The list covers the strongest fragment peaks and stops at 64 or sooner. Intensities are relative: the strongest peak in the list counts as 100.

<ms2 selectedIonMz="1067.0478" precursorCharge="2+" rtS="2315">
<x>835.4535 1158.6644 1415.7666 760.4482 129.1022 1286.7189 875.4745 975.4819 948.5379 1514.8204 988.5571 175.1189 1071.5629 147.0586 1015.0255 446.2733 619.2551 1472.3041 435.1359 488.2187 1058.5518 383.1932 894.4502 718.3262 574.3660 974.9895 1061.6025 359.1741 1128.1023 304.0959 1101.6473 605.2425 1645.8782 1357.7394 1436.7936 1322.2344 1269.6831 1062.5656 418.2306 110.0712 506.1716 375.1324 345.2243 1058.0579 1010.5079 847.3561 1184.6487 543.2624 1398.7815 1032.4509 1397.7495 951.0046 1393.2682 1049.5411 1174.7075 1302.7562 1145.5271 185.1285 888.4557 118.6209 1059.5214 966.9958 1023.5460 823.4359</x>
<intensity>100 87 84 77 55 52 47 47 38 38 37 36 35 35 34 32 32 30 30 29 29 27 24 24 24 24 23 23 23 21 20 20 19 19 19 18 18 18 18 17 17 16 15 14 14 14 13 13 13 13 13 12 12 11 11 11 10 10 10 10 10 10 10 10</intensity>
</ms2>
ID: IAC(+71.04)EMVEQGLIDWKTAVR
ID confidence: 90%
Also possible: -
PTMs: propionamide on C3
Elemental formula: C93H153N25O28S2
Theoretical neutral mass: 2132.0758 Da
Bonds covered: 16 of 17
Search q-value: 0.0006
Species: Akkermansia muciniphila
Stretches of unproven order: A16-V17
What each peak is: 175.1189 [y1], 185.1285 [b2], 304.0959 [internal C(+71.04)E], 345.2243 [y3], 359.1741 [b3], 375.1324 [internal AC(+71.04)E], 435.1359 [internal C(+71.04)EM], 446.2733 [y4], 488.2187 [b4], 506.1716 [internal AC(+71.04)EM], 574.3660 [y5], 619.2551 [b5], 718.3262 [b6], 760.4482 [y6], 823.4359 [y14^2+], 847.3561 [b7], 875.4745 [y7], 974.9895 [y16^2+], 988.5571 [y8], 1010.5079 [y17^2+], 1032.4509 [b9], 1101.6473 [y9], 1145.5271 [b10], 1158.6644 [y10], 1269.6831 [y11-17], 1286.7189 [y11], 1397.7495 [y12-18], 1415.7666 [y12], 1514.8204 [y13], 1645.8782 [y14]

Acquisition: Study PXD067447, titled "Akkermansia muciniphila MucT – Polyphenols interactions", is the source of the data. Origin (species): Akkermansia muciniphila ATCC BAA-835. Sample details: strain: MucT (ATCC BAA-835); material: cells; medium: basal medium; treatment: vehicle control; time: 21 h. Digestion enzyme: trypsin. Run on Orbitrap Exploris 480, fragmented with HCD.